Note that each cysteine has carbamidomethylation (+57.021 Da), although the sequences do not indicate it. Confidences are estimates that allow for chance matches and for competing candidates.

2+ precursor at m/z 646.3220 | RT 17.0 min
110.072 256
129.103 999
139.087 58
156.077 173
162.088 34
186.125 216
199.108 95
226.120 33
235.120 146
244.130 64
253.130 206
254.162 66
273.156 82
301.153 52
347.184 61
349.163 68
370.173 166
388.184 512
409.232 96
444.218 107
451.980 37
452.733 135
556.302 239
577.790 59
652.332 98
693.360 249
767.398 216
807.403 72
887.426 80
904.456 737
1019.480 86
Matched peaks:
156.08 → y1 +H
253.13 → y2 +P
409.23 → y3 +R
556.30 → y4 +F
693.36 → y5 +H
347.18 → y5++
807.40 → y6 +N
904.46 → y7 +P
452.73 → y7++
1019.48 → y8 +D
273.16 → b3 +SGK
388.18 → b4 +D
235.12 → y2-H2O
887.43 → y7-NH3
444.22 → y7-NH3++
370.17 → b4-H2O
186.13 → int GK
244.13 → int KD
254.16 → int RP
301.15 → int GKD
349.16 → int PNH
652.33 → int PNHFR
110.07 → immonium H
Top candidate: SGKDPNHFRPH (99%)
Mods: none
Elemental formula: C56H82N20O16
Explained intensity: 72%
Bonds covered: 8 of 10
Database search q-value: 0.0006
Residues the ladder does not order: S1-K3

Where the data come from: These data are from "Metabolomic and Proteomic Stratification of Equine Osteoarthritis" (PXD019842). Source species: Equus caballus. The sample: material: synovial fluid; extract: native (no depletion). Peptides were produced with trypsin as the protease. For these measurements the instrument was Q Exactive.